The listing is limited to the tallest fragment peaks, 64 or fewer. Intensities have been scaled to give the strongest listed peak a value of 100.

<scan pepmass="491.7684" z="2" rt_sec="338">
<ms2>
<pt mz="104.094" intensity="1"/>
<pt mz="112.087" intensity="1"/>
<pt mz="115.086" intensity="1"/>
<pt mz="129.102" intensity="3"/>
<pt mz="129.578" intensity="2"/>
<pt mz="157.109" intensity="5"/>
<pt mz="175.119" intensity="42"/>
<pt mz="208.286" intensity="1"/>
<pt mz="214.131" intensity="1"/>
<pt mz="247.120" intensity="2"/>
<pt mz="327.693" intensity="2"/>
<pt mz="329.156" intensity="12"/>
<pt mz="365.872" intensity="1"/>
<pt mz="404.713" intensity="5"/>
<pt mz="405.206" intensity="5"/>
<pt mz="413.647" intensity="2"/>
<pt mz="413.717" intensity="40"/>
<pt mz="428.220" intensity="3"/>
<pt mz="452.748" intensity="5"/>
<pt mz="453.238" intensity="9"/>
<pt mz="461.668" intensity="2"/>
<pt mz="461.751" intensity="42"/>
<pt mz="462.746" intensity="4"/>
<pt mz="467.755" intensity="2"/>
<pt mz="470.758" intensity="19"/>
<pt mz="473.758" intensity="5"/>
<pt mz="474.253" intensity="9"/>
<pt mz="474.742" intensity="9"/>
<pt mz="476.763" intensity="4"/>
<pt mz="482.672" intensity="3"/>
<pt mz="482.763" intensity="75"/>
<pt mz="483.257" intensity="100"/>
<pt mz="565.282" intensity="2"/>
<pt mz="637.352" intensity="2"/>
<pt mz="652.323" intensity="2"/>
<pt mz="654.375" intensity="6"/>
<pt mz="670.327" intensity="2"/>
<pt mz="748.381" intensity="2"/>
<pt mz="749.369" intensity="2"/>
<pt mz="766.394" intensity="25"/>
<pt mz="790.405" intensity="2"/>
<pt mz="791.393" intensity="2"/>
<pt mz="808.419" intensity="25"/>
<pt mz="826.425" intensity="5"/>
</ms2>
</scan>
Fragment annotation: 175.119 -> y1 | 654.375 -> y5 | 327.693 -> y5(2+) | 826.425 -> y7 | 413.717 -> y7(2+) | 214.131 -> b2 | 329.156 -> b3 | 428.220 -> b4 | 565.282 -> b5 | 652.323 -> b6 | 808.419 -> b7 | 404.713 -> b7(2+) | 157.109 -> y1-18 | 637.352 -> y5-17 | 405.206 -> y7-17(2+) | 790.405 -> b7-18 | 791.393 -> b7-17 | 482.763 -> precursor-18(2+) | 483.257 -> precursor-17(2+) | 112.087 -> imm(R-17)
Putative IDs:
  RGDVHSRR (99%)
PTMs: none; Molecular formula: C38H67N19O12; Theoretical neutral mass: 981.5217 Da; Precursor mass error: +0.6 ppm; Explained intensity: 69%; Bonds covered: 7 of 7; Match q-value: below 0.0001; Protein match: Large ribosomal subunit protein bL17 (rplQ, B2UL54); Residues: 57-64

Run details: This one is from Akkermansia muciniphila ATCC BAA-835. Recorded for this sample: strain: MucT (ATCC BAA-835); material: cells; medium: basal medium; treatment: vehicle control; time: 21 h. Digestion: trypsin. Acquisition: HCD on Orbitrap Exploris 480.